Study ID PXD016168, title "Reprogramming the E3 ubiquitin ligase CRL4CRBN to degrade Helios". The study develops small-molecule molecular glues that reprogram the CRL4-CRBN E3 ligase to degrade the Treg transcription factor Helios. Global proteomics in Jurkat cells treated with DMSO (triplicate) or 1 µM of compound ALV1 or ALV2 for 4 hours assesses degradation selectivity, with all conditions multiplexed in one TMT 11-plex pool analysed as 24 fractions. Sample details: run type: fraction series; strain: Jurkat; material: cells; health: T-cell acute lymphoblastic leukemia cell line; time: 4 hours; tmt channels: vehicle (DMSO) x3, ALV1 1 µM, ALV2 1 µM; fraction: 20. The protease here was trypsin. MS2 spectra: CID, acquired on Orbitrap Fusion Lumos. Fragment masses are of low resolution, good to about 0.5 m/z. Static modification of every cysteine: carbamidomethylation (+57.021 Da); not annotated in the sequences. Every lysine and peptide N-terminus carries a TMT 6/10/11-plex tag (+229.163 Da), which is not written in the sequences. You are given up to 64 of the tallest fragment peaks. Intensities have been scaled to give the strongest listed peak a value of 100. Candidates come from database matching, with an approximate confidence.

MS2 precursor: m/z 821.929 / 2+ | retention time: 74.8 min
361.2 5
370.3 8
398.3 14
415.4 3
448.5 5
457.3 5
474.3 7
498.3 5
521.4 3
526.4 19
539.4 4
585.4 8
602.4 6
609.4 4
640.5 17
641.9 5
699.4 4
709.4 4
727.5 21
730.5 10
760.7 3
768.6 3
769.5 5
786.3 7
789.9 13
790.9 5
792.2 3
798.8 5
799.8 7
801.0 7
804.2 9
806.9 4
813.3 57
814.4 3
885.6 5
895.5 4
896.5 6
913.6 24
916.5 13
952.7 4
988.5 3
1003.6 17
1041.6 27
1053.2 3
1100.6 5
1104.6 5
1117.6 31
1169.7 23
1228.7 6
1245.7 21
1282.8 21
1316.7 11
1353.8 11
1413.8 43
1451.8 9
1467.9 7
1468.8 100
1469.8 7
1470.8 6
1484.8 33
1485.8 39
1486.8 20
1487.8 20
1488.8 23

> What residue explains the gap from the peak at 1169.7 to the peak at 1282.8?
Here the gap is 113.1, a match for leucine or isoleucine (L/I) with its residue mass of 113.1.

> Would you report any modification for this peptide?
No modifications to list.

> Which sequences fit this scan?
PAQNSWQQLADR
Posterior probability: 99%
Alternative assignments: n/a

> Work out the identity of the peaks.
361.2 y3+ | 370.3 a2+ | 398.3 b2+ | 457.3 y4-NH3+ | 474.3 y4+ | 498.3 a3+ | 526.4 b3+ | 585.4 y5-NH3+ | 602.4 y5+ | 640.5 b4+ | 699.4 a5+ | 709.4 b5-H2O+ | 727.5 b5+ | 730.5 y6+ | 813.3 precursor-H2O++ | 885.6 a6+ | 895.5 b6-H2O+ | 896.5 b6-NH3+ | 913.6 b6+ | 916.5 y7+ | 1003.6 y8+ | 1041.6 b7+ | 1100.6 y9-NH3+ | 1117.6 y9+ | 1169.7 b8+ | 1228.7 y10-NH3+ | 1245.7 y10+ | 1282.8 b9+ | 1316.7 y11+ | 1353.8 b10+ | 1451.8 b11-NH3+ | 1468.8 b11+ | 1469.8 b11+ isotope

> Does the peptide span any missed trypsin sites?
No site was missed.

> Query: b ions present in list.
b2, b3, b4, b5, b6, b7, b8, b9, b10 and b11.